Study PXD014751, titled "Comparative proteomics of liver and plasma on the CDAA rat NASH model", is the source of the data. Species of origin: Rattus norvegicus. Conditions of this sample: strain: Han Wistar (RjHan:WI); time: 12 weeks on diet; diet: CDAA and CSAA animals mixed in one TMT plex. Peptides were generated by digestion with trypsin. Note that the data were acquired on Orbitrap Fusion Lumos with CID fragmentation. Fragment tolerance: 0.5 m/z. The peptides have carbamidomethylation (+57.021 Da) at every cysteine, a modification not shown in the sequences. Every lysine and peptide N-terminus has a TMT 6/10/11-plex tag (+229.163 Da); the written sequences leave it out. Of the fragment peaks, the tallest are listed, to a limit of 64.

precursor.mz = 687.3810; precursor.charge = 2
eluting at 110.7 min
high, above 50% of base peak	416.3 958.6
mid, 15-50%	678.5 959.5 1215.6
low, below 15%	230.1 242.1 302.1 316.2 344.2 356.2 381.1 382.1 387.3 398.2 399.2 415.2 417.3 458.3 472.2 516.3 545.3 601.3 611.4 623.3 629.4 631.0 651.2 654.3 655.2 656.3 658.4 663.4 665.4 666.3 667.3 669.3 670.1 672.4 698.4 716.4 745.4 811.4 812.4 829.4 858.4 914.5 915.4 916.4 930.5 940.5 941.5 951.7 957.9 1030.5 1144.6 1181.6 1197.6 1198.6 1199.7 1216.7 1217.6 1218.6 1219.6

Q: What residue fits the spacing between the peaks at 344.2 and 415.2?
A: Gap of 71.0 observed, consistent with residue mass 71.0 for alanine (A).

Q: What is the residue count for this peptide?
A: Residue count: 11.

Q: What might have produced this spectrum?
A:
- NATLSLEPGSR, 99%

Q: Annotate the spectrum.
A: 344.2 -> b1; 387.3 -> a2; 399.2 -> y4-NH3; 415.2 -> b2; 416.3 -> y4; 417.3 -> y4 isotope; 516.3 -> b3; 545.3 -> y5; 611.4 -> b4-H2O; 629.4 -> b4; 658.4 -> y6; 678.5 -> p-H2O 2+; 716.4 -> b5; 745.4 -> y7; 811.4 -> b6-H2O; 812.4 -> b6-H2O isotope; 829.4 -> b6; 858.4 -> y8; 930.5 -> a7; 940.5 -> b7-H2O; 958.6 -> b7; 959.5 -> y9; 1030.5 -> y10; 1199.7 -> b10

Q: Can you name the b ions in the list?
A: b1, b2, b3, b4, b5, b6, b7 and b10.

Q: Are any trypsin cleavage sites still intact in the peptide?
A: No missed cleavages.

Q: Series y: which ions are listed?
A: y4, y5, y6, y7, y8, y9 and y10.